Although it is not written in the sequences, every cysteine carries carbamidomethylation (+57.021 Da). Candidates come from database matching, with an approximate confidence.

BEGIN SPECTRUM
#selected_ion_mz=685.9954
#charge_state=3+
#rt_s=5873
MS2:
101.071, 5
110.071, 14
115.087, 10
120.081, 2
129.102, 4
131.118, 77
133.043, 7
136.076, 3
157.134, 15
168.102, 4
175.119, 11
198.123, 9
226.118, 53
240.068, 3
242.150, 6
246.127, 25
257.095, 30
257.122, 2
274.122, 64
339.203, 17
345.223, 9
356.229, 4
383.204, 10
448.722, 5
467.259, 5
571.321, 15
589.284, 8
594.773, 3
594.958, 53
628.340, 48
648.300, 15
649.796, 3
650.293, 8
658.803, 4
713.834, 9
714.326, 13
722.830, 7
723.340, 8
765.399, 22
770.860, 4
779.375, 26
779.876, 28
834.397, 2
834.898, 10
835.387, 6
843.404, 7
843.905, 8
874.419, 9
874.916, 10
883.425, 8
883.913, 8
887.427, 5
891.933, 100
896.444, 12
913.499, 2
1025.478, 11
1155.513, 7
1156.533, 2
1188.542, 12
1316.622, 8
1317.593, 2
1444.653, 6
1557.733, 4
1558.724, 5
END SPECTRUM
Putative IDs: {"ICPQLQQYEMHGPEGLR": "secure"}
Calculated mass: 2054.9666 Da
Precursor error: -1.1 ppm
Matched intensity: 76%
Bond coverage: 14 of 16
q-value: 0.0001
Measured neutral mass: 2054.964 Da
Order taken from the database: P13-E14, G15-L16
Fragment assignments: 101.071 (Q immonium), 110.071 (H immonium), 133.043 (C(cam) immonium), 136.076 (Y immonium), 175.119 (y1), 198.123 (int. PQ-CO), 226.118 (int. PQ), 242.150 (int. QL), 246.127 (a2), 257.122 (int. QQ), 274.122 (b2), 339.203 (int. PQL), 345.223 (y3), 383.204 (y7 2+), 448.722 (y8 2+), 467.259 (int. PQLQ), 571.321 (y5), 594.773 (y10 2+), 594.958 (y15 3+), 628.340 (y6), 648.300 (y16 3+), 649.796 (y11-H2O 2+), 650.293 (y11-NH3 2+), 658.803 (y11 2+), 713.834 (y12-H2O 2+), 714.326 (y12-NH3 2+), 722.830 (y12 2+), 723.340 (b6-NH3), 765.399 (y7), 770.860 (y13-NH3 2+), 779.375 (y13 2+), 779.876 (y13 2+ isotope), 834.397 (y14-H2O 2+), 834.898 (y14-NH3 2+), 843.404 (y14 2+), 843.905 (y14 2+ isotope), 883.425 (y15-NH3 2+), 891.933 (y15 2+), 896.444 (y8), 1025.478 (y9), 1188.542 (y10), 1444.653 (y12), 1557.733 (y13), 1558.724 (y13 isotope)

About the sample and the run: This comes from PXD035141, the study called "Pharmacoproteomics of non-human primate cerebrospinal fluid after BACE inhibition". Source organism: Macaca mulatta. Sample details: material: cerebrospinal fluid. Digestion was done with trypsin. Fragmentation was carried out by HCD, with Q Exactive as the instrument.